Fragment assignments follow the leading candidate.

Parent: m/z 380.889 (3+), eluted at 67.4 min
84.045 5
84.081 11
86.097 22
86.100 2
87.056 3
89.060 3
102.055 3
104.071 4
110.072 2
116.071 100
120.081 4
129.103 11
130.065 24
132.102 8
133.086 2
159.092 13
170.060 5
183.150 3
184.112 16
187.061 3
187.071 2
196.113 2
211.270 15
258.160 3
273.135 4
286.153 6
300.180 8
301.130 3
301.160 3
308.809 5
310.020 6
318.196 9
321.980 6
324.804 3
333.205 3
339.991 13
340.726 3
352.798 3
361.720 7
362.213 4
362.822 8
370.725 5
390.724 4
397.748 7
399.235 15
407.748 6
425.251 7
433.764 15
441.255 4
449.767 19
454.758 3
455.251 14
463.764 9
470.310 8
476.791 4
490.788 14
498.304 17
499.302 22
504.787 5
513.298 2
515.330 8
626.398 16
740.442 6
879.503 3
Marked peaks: y1 +P 116.07; b2 +RE 286.15; b3 +L 399.24; b4 +V 498.30; b5 +K 626.40; b6 +N 740.44; b6²⁺ 370.73; b7²⁺ +W 463.76; b8²⁺ +V 513.30; b6-H2O²⁺ 361.72; b6-NH3²⁺ 362.21; b7-H2O²⁺ 454.76; b7-NH3²⁺ 455.25; b8-NH3²⁺ 504.79; a4 470.31; internal NW-CO 273.14; internal NW 301.13; Imm-E-H2O 84.05; Imm-K-NH3 84.08; Imm-L/I 86.10; Imm-N 87.06; Imm-E 102.06; Imm-W 159.09
Match: RELVKNWVP, probability 99%
Calculated monoisotopic mass: 1139.6451 Da
Backbone bonds with an ion: 7 of 8
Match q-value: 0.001
Source protein: Cytochrome b-c1 complex subunit 10 (UQCR11, O14957)
Species: Homo sapiens

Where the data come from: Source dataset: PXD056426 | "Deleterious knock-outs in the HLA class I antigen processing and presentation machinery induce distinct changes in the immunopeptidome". The analysed material came from Homo sapiens. Recorded for this sample: strain: HAP1; material: cultured cells; extract: HLA class I immunopeptides (W6/32 immunoprecipitation). Digestion enzyme: none used. Note that the data were acquired on Q Exactive HF with HCD fragmentation.